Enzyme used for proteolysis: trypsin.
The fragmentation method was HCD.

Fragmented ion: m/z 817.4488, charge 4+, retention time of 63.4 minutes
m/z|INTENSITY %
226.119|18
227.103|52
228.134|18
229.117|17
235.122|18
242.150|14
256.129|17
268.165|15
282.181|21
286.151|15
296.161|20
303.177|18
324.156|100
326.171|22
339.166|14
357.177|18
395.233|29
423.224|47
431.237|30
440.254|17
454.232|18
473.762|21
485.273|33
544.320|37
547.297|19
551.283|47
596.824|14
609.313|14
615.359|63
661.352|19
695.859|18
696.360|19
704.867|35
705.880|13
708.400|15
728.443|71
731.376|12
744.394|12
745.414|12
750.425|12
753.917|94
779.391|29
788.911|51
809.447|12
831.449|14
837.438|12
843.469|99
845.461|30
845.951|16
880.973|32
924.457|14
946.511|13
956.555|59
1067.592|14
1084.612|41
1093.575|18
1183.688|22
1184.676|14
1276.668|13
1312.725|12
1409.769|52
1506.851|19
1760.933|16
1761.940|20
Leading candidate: KLAGDPNLHFVESPALAPPEVQIDIALQQR, probability 0.45; KLAGDPNLHFVESPALAPPEVQIDLALQQR, probability 0.45
The sequence fits with Ile and with Leu.
Observed mass: 3265.766 Da
Assigned peaks (best match): 227.10 int(PE); 228.13 int(NL); 229.12 int(VE); 242.15 int(QI); 256.13 int(SPA); 282.18 int(PAL); 286.15 y2-17; 303.18 y2; 324.16 int(PPE); 326.17 int(PEV); 339.17 int(EVQ-18); 357.18 int(EVQ); 423.22 int(PPEV); 431.24 y3; 454.23 int(PEVQ); 473.76 b9^2+; 485.27 b5; 544.32 y4; 547.30 b10^2+; 551.28 int(PPEVQ); 596.82 b11^2+; 609.31 int(PNLHF); 615.36 y5; 661.35 b12^2+; 695.86 b13-18^2+; 696.36 b7; 704.87 b13^2+; 728.44 y6; 744.39 b14-18^2+; 745.41 y13-17^2+; 753.92 y13^2+; 788.91 b15^2+; 809.45 b8; 843.47 y7; 845.46 b16^2+; 880.97 b17^2+; 946.51 b9; 956.56 y8; 1067.59 y9-17; 1084.61 y9; 1093.58 b10; 1183.69 y10; 1312.73 y11; 1409.77 y12; 1506.85 y13; 1760.93 b17; 1761.94 b17 isotope